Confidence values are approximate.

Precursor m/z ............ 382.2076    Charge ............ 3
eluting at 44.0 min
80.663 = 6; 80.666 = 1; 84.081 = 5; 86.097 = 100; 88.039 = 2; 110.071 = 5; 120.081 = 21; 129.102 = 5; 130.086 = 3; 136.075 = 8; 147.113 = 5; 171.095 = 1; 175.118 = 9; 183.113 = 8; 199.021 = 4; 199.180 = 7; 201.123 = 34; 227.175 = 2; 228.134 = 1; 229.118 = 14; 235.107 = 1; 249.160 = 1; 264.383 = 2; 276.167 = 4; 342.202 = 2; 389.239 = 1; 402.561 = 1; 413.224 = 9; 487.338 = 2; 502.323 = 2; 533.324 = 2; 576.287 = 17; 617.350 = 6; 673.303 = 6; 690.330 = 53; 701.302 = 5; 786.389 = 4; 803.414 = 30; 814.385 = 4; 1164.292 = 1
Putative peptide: LDLLNYHTR
Reliability: 99%
Modifications: none | Elemental formula: C51H81N15O15 | Calculated monoisotopic mass: 1143.6037 Da | Precursor mass error: -2.3 ppm | Share of listed intensity explained: 78% | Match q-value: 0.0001 | Source protein: UDP-N-acetylglucosamine diphosphorylase (A0A3Q0KF45) | Residues: 436-444 | Protein's organism: Schistosoma mansoni | Precursor neutral mass: 1143.601 Da | Residues whose order the peaks leave open: L1-D2
What each peak is: 86.10 is imm. L/I, 690.33 is y(5), 201.12 is a(2), 803.41 is y(6), 576.29 is y(4), 229.12 is b(2), 413.22 is y(3), 175.12 is y(1), 136.08 is imm. Y, 199.18 is int LL-CO, 673.30 is y(5)-NH3, 110.07 is imm. H, 276.17 is y(2), 786.39 is y(6)-NH3, 227.18 is int LL, 342.20 is b(3), 88.04 is imm. D, 228.13 is int LN

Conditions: Derived from Schistosoma mansoni. Experimental condition: material: esophageal fragment of adult worm; time: adult, 45 days after mouse infection. Protease: trypsin. The instrument was Q Exactive HF.